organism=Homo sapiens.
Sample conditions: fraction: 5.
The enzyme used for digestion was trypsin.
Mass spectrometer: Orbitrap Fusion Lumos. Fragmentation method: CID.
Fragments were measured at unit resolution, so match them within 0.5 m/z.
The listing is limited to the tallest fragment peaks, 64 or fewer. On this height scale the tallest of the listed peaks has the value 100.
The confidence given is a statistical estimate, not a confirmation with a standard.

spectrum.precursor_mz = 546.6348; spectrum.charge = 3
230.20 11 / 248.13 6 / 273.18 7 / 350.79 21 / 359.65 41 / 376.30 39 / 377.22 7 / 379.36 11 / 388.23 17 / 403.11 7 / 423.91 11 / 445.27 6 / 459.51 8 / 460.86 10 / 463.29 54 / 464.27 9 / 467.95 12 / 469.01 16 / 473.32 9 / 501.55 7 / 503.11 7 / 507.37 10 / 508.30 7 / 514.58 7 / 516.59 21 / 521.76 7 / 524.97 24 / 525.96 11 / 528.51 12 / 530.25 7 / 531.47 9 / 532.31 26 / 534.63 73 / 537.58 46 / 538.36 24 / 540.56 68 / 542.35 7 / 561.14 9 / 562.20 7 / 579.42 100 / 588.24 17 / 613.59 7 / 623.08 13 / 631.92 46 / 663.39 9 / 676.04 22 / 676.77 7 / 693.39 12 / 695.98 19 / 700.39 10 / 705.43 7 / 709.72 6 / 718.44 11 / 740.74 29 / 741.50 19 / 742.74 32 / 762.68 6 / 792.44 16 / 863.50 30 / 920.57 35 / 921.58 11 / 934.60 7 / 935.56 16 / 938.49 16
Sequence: (+229.16)-TTSLC(+57.02)AGPSASK(+229.16), probability 0.99
Formula: C63[13C]8H122N16[15N]2O23S; Calculated monoisotopic mass: 1636.8860 Da; Backbone bonds with an ion: 5 of 11; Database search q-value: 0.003; From protein: Kanadaptin (SLC4A1AP, Q9BWU0); Species: Homo sapiens; Observed mass: 1636.883 Da
Marked peaks:
579.42 → b10-H2O++
540.56 → precursor-H2O+++
463.29 → y2
631.92 → b11++
359.65 → y5++
376.30 → y1
920.57 → b7
863.50 → b6
388.23 → y6++
588.24 → b10++
792.44 → b5
921.58 → b7 isotope
718.44 → y5
379.36 → y6-H2O++
423.91 → y7++
460.86 → b7++
464.27 → y2 isotope
377.22 → y1 isotope
445.27 → y2-H2O